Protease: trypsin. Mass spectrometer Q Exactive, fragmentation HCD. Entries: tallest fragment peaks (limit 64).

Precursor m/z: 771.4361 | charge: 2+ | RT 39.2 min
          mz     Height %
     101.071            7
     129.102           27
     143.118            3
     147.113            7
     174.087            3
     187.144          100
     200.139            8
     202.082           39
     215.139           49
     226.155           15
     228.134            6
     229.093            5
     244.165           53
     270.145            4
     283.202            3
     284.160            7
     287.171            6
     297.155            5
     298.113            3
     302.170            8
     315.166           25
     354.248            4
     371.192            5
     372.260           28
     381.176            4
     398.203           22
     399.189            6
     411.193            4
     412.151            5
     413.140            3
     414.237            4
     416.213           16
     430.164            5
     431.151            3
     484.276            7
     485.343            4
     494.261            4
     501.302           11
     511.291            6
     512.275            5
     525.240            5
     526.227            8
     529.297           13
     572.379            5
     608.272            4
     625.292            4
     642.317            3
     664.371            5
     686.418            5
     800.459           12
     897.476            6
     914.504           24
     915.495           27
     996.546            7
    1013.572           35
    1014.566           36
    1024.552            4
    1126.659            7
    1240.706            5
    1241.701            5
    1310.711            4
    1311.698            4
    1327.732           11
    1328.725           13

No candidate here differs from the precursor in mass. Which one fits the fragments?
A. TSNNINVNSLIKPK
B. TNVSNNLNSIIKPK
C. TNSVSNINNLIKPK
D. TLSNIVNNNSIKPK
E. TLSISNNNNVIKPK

Option D, TLSNIVNNNSIKPK. Series b and y, matched ions: 4 for A, 5 for B, 4 for C, 17 for D and 9 for E.

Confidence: near certain
Annotation: 187.14 is a2; 244.17 is y2; 215.14 is b2; 202.08 is int(SN); 1014.57 is y9 iso1; 1013.57 is y9; 372.26 is y3; 129.10 is y1-H2O; 315.17 is int(LSN); 914.50 is y8; 398.20 is b4-H2O; 416.21 is b4; 226.16 is y2-H2O; 1328.73 is y12 iso1; 529.30 is b5; 800.46 is y7; 1327.73 is y12; 501.30 is a5; 200.14 is int(NI-CO); 302.17 is b3; 996.55 is y9-NH3; 1126.66 is y10; 284.16 is b3-H2O; 147.11 is y1; 228.13 is int(NI); 897.48 is y8-NH3; 511.29 is b5-H2O; 399.19 is b4-NH3; 686.42 is y6; 229.09 is int(NN); 512.28 is b5-NH3; 664.37 is y12++; 297.16 is int(LSN-H2O); 1241.70 is y11 iso1; 1240.71 is y11; 572.38 is y5; 430.16 is int(NNNS); 1310.71 is y12-NH3; 414.24 is int(SNIV); 354.25 is y3-H2O; 485.34 is y4; 174.09 is int(SN-CO)